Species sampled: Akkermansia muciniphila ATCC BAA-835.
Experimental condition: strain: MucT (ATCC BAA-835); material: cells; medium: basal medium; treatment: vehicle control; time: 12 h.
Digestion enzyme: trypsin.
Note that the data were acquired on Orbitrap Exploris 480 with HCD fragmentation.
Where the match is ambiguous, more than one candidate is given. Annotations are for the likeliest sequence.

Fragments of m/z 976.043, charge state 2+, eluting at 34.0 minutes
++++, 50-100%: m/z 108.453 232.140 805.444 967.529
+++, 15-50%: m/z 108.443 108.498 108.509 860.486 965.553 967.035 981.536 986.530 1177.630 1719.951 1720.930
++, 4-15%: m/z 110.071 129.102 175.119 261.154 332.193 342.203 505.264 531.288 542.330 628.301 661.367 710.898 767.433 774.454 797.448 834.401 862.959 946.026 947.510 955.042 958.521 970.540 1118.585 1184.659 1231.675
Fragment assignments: 110.071 [H immonium] | 175.119 [y1] | 232.140 [y2] | 342.203 [b3] | 505.264 [b4] | 531.288 [y5] | 661.367 [b11++] | 710.898 [b12++] | 774.454 [b6] | 805.444 [y14++] | 862.959 [y15++] | 965.553 [y9] | 967.035 [precursor-H2O++] | 967.529 [precursor-NH3++] | 986.530 [b8] | 1177.630 [y11] | 1184.659 [b10] | 1719.951 [b15]
Sequence: LLDYIRPDVVHVLADGR
Reliability: 0.90
Mods: none; Chemical formula: C88H143N25O25; Explained intensity: 62%; Order not shown by the fragments: I5-R6, P7-D8, L13-D15